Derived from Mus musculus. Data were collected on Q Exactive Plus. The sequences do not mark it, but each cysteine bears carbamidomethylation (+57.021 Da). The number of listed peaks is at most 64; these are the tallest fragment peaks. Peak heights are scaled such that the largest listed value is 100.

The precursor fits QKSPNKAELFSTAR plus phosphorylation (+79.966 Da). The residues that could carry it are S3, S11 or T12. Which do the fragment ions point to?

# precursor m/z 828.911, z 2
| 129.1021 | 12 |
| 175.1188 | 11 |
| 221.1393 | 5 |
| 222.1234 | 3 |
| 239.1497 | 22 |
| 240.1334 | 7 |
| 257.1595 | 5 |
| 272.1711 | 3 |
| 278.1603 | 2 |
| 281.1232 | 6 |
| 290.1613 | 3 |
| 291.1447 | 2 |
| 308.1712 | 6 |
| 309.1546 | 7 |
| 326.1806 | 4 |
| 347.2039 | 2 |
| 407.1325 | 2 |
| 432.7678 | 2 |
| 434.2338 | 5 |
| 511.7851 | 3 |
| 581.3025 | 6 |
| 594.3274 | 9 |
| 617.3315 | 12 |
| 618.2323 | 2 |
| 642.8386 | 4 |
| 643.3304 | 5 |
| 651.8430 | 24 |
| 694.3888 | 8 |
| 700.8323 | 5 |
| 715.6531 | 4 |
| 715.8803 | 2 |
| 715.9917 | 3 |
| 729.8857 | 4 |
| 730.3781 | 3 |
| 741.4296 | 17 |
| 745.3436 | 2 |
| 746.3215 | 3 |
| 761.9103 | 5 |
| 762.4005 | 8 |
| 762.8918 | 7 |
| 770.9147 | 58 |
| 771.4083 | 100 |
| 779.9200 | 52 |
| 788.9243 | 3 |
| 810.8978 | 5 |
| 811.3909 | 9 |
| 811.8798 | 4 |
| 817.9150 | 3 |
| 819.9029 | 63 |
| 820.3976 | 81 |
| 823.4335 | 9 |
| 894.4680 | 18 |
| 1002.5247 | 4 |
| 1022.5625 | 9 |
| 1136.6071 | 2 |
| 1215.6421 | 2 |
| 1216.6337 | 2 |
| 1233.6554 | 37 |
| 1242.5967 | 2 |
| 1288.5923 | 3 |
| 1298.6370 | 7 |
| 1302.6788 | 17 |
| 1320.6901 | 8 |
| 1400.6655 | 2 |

The modified residue is S3: QKS[Phospho]PNKAELFSTAR. The assignment to S3 agrees with y11^2+ at 617.3315, y8 at 894.4680 and y11 at 1233.6554, while the assignment to S11 does not. The site that agrees with y11^2+ at 617.3315, y8 at 894.4680 and y11 at 1233.6554 is S3 and not T12.

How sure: confident
Assigned peaks: y1 = 175.1188, y3 = 347.2039, y4 = 434.2338, y5 = 581.3025, y6 = 694.3888, y7 = 823.4335, y8 = 894.4680, y9 = 1022.5625, y9^2+ = 511.7851, y10 = 1136.6071, y11 = 1233.6554, y11^2+ = 617.3315, y12 = 1400.6655, y12^2+ = 700.8323, b2 = 257.1595, y11-H2O = 1215.6421, y11-NH3 = 1216.6337, y12-H3PO4 = 1302.6788, y12-H3PO4^2+ = 651.8430, b2-H2O = 239.1497, b2-NH3 = 240.1334, b3-H3PO4 = 326.1806, b3-NH3 = 407.1325, b5-NH3 = 618.2323, b6-H2O = 745.3436, b6-NH3 = 746.3215, precursor-H3PO4^2+ = 779.9200, precursor-H2O^2+ = 819.9029, precursor-NH3^2+ = 820.3976